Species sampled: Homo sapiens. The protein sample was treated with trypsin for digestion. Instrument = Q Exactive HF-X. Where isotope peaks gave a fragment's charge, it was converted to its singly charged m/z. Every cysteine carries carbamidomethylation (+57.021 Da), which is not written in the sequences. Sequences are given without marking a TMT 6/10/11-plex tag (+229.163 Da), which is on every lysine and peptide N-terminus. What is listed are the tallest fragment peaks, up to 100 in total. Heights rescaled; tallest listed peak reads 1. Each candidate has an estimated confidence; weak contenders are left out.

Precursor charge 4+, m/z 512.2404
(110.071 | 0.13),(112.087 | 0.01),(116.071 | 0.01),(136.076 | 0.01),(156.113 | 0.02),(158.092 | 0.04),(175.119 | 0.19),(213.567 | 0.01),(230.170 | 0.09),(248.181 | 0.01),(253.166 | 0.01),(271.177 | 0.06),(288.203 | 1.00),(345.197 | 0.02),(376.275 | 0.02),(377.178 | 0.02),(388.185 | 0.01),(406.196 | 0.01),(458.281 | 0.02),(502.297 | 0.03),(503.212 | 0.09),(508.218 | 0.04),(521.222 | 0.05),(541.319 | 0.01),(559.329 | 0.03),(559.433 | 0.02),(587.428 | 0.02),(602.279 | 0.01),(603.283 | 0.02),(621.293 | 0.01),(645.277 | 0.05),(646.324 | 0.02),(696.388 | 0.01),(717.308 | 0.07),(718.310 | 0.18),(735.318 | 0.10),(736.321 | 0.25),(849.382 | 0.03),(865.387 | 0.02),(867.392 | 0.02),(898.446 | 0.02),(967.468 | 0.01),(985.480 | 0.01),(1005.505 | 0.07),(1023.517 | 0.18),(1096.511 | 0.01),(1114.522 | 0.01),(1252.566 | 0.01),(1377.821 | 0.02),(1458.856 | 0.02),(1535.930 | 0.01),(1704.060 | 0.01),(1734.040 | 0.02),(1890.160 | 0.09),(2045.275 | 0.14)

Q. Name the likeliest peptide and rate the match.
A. DLTHSDSESSLHMSDR
P(correct): 0.99
Other contenders: none

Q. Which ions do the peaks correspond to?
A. 110.071 is imm. H, 112.087 is imm. R-NH3, 158.092 is y1-NH3, 175.119 is y1, 230.170 is whole tag, 345.197 is b1, 377.178 is y3, 458.281 is b2, 508.218 is y4, 541.319 is b3-H2O, 559.329 is b3, 645.277 is y5, 696.388 is b4, 898.446 is b6, 967.468 is b7-H2O, 985.480 is b7, 1096.511 is b8-H2O, 1114.522 is b8